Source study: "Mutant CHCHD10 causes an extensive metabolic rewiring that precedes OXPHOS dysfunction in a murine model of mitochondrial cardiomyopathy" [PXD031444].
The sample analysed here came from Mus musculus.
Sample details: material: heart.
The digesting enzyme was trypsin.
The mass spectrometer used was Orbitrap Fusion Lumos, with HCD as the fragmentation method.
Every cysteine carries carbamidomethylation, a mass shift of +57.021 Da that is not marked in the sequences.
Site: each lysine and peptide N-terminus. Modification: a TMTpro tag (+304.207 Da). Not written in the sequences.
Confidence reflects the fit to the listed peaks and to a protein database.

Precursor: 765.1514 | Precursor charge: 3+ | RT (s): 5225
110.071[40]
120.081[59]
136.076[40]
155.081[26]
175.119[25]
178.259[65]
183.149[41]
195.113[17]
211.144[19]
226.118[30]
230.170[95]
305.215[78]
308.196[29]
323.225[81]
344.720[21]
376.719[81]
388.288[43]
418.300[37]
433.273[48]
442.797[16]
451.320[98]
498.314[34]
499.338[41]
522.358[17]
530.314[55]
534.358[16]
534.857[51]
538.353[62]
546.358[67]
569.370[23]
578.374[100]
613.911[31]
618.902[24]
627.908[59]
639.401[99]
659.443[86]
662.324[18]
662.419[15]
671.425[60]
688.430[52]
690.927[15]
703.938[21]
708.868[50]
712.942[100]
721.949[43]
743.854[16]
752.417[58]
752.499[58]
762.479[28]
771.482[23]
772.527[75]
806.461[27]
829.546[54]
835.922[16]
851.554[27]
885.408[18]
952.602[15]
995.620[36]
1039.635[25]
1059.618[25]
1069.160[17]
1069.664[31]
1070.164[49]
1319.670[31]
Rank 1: KFLASVSTVLTSK
Certainty: low, 50%
Runners-up: KFIASVSTVLTSK [low, 50%]
Precursor neutral mass: 2292.432 Da
Peak assignments (top candidate):
  451.320 y1
  538.353 y2
  639.401 y3
  851.554 y5
  952.602 y6
  1039.635 y7
  442.797 b2^2
  499.338 b3^2
  534.857 b4^2
  578.374 b5^2
  627.908 b6^2
  671.425 b7^2
  721.949 b8^2
  771.482 b9^2
  569.370 b5-H2O^2
  618.902 b6-H2O^2
  662.419 b7-H2O^2
  712.942 b8-H2O^2
  762.479 b9-H2O^2
  120.081 F immonium
  305.215 whole tag